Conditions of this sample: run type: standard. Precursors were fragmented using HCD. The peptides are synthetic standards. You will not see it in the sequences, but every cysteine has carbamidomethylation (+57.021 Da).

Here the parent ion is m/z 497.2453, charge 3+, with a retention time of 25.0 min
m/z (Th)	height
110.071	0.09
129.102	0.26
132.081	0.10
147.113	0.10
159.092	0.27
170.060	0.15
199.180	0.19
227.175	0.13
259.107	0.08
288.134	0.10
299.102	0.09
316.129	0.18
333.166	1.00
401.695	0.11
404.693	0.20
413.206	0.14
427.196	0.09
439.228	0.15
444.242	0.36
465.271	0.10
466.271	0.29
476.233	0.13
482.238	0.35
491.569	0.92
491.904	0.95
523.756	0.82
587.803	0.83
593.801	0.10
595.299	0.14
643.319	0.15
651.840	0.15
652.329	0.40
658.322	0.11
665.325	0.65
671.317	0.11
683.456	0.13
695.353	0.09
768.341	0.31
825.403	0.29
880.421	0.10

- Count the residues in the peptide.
  The peptide is 11 residues long.

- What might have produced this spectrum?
  WEKPFHPEYTR
Match confidence: firm

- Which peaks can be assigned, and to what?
  imm(H) (110.071), imm(W) (159.092), a2 (288.134), b2 (316.129), y5^2+ (333.166), y6^2+ (401.695), b6-NH3^2+ (404.693), b6^2+ (413.206), b3-NH3 (427.196), y3 (439.228), p-NH3^3+ (491.569), p-NH3^3+ iso1 (491.904), y8^2+ (523.756), y9^2+ (587.803), y10-H2O^2+ (643.319), y10^2+ (652.329), y5 (665.325), b5-NH3 (671.317), b6 (825.403)

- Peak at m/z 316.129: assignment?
  The peak at m/z 316.129 is the ion b2, which here means the first 2 residues (WE), charge 1+.

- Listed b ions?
  b2 and b6.

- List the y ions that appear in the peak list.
  y3, y5, y6, y8, y9 and y10.

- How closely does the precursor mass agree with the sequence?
  m/z (calc) = 497.2456; error = -0.6 ppm.